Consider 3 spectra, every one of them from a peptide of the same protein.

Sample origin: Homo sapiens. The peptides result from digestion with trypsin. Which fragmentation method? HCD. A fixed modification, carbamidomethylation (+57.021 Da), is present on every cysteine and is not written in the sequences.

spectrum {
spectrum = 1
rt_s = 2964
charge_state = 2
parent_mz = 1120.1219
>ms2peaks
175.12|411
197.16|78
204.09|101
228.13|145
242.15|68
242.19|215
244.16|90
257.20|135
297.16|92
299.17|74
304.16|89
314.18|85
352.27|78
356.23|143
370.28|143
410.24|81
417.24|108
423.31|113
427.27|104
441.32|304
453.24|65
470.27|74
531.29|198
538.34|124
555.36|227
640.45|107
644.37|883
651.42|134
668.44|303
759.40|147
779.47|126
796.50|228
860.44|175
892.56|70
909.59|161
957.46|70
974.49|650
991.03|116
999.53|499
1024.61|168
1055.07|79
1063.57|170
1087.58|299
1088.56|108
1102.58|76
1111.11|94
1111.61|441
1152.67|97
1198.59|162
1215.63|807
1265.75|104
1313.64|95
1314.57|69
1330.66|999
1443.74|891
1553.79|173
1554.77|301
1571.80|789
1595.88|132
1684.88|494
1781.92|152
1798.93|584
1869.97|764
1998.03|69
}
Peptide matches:
* LKKANLQIDQINTDLNLER: firm
Marked peaks: 175.12: y1; 304.16: y2; 417.24: y3; 531.29: y4; 644.37: y5; 759.40: y6; 860.44: y7; 974.49: y8; 1087.58: y9; 1215.63: y10; 1330.66: y11; 1443.74: y12; 1571.80: y13; 1684.88: y14; 1798.93: y15; 1869.97: y16; 999.53: y17^2+; 1063.57: y18^2+; 242.19: b2; 370.28: b3; 441.32: b4; 555.36: b5; 668.44: b6; 796.50: b7; 909.59: b8; 1024.61: b9; 1152.67: b10; 1265.75: b11; 1595.88: b14; 957.46: y8-NH3; 1198.59: y10-NH3; 1313.64: y11-NH3; 1553.79: y13-H2O; 1554.77: y13-NH3; 1055.07: y18-NH3^2+; 352.27: b3-H2O; 423.31: b4-H2O; 651.42: b6-NH3; 779.47: b7-NH3; 892.56: b8-NH3; 640.45: a6; 1111.11: precursor-H2O^2+; 1111.61: precursor-NH3^2+; 228.13: int NL; 242.15: int LQ; 257.20: int KK; 299.17: int ANL; 314.18: int KAN; 427.27: int KANL

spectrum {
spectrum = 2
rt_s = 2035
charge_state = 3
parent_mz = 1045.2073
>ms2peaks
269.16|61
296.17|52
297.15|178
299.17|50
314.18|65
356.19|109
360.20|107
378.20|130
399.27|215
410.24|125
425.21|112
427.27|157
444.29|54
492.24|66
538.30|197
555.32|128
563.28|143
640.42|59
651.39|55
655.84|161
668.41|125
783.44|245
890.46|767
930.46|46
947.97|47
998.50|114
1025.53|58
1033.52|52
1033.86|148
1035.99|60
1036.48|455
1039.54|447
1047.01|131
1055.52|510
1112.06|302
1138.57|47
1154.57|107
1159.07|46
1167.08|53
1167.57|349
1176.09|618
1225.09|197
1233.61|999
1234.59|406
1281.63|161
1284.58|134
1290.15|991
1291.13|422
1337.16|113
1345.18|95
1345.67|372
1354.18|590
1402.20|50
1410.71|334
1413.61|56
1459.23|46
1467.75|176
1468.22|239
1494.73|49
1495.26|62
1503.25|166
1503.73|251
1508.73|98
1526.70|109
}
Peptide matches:
* KANLQIDQINTDLNLERSHAQKNENAR: firm
Marked peaks: 360.20: y3; 930.46: y8; 1154.57: y10; 655.84: y11^2+; 890.46: y15^2+; 947.97: y16^2+; 998.50: y17^2+; 1055.52: y18^2+; 1112.06: y19^2+; 1176.09: y20^2+; 1233.61: y21^2+; 1290.15: y22^2+; 1354.18: y23^2+; 1410.71: y24^2+; 1467.75: y25^2+; 1503.25: y26^2+; 314.18: b3; 427.27: b4; 555.32: b5; 668.41: b6; 783.44: b7; 1047.01: y18-NH3^2+; 1167.08: y20-H2O^2+; 1167.57: y20-NH3^2+; 1225.09: y21-NH3^2+; 1281.63: y22-NH3^2+; 1345.18: y23-H2O^2+; 1345.67: y23-NH3^2+; 1402.20: y24-NH3^2+; 1459.23: y25-NH3^2+; 1494.73: y26-NH3^2+; 296.17: b3-H2O; 297.15: b3-NH3; 410.24: b4-NH3; 538.30: b5-NH3; 269.16: b5-H2O^2+; 651.39: b6-NH3; 1025.53: b18-NH3^2+; 399.27: a4; 640.42: a6; 1039.54: precursor-NH3^3+; 299.17: int ANL; 356.19: int NLQ

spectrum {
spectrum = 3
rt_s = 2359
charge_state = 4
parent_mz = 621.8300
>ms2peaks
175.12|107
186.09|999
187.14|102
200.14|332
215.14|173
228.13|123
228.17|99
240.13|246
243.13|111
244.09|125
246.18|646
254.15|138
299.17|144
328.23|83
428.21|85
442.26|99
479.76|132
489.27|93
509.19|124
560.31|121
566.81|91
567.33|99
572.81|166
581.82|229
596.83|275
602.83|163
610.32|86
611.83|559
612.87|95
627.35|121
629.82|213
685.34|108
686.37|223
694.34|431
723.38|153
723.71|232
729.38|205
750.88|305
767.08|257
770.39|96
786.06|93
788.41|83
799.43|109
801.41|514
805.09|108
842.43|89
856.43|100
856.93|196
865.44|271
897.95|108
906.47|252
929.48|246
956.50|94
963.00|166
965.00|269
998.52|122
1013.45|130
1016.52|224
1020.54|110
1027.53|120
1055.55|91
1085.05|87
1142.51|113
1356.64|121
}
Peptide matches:
* ANLEKAKQTLENERGELANEVK: firm
Marked peaks: 246.18: y2; 489.27: y4; 560.31: y5; 572.81: y10^2+; 629.82: y11^2+; 694.34: y12^2+; 750.88: y13^2+; 801.41: y14^2+; 865.44: y15^2+; 929.48: y16^2+; 965.00: y17^2+; 686.37: y18^3+; 729.38: y19^3+; 767.08: y20^3+; 805.09: y21^3+; 186.09: b2; 299.17: b3; 428.21: b4; 627.35: b6; 906.47: b16^2+; 963.00: b17^2+; 998.52: b18^2+; 1055.55: b19^2+; 228.17: y2-H2O; 842.43: y8-NH3; 685.34: y12-H2O^2+; 856.43: y15-H2O^2+; 856.93: y15-NH3^2+; 1020.54: y18-NH3^2+; 610.32: b6-NH3; 897.95: b16-NH3^2+; 187.14: int TL-CO; 200.14: int KA; 215.14: int TL; 228.13: int NL; 243.13: int LE; 244.09: int EN; 328.23: int KAK; 442.26: int LEKA

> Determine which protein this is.
Myosin-9 (MYH9, P35579).